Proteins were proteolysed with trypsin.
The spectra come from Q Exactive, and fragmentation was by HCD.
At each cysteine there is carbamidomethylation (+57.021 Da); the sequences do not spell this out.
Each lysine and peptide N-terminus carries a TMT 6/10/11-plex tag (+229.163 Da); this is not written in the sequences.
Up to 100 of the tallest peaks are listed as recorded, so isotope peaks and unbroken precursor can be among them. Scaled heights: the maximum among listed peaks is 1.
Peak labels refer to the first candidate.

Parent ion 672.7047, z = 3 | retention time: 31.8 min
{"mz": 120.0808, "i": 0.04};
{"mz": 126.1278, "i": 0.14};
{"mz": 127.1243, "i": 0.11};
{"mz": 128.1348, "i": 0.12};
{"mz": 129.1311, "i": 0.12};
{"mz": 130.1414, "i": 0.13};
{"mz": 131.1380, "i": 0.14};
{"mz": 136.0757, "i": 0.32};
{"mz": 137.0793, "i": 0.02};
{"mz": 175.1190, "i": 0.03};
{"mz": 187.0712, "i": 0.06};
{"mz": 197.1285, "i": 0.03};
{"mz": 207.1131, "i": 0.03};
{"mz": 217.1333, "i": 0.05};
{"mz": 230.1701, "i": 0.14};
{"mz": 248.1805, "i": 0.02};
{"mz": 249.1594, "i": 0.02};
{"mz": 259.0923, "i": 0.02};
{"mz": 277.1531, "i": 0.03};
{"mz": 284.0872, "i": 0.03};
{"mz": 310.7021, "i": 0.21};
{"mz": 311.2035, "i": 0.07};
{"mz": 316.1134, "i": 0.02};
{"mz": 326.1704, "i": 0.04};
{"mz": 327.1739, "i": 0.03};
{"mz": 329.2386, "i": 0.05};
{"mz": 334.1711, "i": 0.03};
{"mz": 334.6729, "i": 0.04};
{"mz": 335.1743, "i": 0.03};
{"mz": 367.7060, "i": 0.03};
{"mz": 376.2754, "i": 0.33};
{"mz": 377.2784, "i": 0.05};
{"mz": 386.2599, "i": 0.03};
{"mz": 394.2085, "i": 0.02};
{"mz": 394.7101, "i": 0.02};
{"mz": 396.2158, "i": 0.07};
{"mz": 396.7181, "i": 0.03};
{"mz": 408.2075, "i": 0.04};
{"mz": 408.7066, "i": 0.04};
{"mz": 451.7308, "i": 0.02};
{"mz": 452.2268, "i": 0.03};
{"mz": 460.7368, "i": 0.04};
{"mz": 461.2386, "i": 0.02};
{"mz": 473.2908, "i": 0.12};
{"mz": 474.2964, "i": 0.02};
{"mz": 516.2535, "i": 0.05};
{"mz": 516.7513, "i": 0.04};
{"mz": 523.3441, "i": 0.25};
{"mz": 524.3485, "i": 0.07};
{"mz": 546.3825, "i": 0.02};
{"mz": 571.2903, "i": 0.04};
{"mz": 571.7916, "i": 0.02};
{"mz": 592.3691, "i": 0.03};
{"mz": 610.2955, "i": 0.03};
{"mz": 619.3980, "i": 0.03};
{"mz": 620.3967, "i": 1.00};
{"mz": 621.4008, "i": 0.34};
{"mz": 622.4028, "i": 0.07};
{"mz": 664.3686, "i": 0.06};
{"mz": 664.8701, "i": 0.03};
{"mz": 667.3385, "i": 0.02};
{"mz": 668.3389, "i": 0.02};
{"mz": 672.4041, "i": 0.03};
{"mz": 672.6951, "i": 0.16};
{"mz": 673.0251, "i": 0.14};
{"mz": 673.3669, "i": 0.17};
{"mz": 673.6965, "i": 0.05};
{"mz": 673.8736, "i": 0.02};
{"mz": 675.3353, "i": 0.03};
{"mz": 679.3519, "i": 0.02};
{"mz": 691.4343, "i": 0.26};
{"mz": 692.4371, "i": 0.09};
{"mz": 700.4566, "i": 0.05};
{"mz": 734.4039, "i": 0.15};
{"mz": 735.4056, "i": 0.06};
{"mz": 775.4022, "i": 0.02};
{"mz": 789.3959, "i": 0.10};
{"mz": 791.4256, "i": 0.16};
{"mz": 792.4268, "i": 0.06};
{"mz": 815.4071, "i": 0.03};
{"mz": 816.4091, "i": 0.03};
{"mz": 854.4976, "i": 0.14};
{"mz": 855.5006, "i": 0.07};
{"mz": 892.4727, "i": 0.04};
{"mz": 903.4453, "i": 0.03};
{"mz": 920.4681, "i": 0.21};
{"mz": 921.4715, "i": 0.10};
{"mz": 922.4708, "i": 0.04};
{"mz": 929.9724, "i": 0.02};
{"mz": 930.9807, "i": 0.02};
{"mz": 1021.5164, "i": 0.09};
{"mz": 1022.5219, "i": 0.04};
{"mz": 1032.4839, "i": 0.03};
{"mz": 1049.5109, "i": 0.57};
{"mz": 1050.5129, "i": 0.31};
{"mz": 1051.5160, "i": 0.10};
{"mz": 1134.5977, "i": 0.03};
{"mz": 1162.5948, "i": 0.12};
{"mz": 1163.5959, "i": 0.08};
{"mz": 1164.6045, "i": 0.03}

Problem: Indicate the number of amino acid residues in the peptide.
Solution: Length: 14 residues.

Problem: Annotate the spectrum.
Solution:
y1	376.28
y2	523.34
y3	620.40
y3^2+	310.70
y4	691.43
y5	854.50
b1	329.24
b2	386.26
b3	473.29
b5	734.40
b6	791.43
b7	920.47
b8	1049.51
b9	1162.59
b7-17	903.45
b8-17	1032.48
a7	892.47
a8	1021.52
a9	1134.60
p^3+	672.70
internal GE	187.07
internal IY-28	249.16
internal EE	259.09
internal IY	277.15
internal GEE	316.11
immonium F	120.08
immonium Y	136.08
tag ion	230.17
tag reporter	126.13
tag reporter	127.12
tag reporter	128.13
tag reporter	129.13
tag reporter	130.14
tag reporter	131.14
immonium Y iso1	137.08
y3^2+ iso1	311.20
y1 iso1	377.28
b3 iso1	474.30
y2 iso1	524.35
y3 iso1	621.40
y3 iso2	622.40
p^3+ iso1	673.03
y4 iso1	692.44
b5 iso1	735.41
b6 iso1	792.43
y5 iso1	855.50
b7 iso1	921.47
b7 iso2	922.47
a8 iso1	1022.52
b8 iso1	1050.51
b8 iso2	1051.52
b9 iso1	1163.60
b9 iso2	1164.60

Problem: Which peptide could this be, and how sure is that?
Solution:
* VGSFNGEEIYAPFK, probability 90%

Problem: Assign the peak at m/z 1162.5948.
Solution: m/z 1162.5948 is assigned as b9, that is, the first 9 residues (VGSFNGEEI), charge 1+.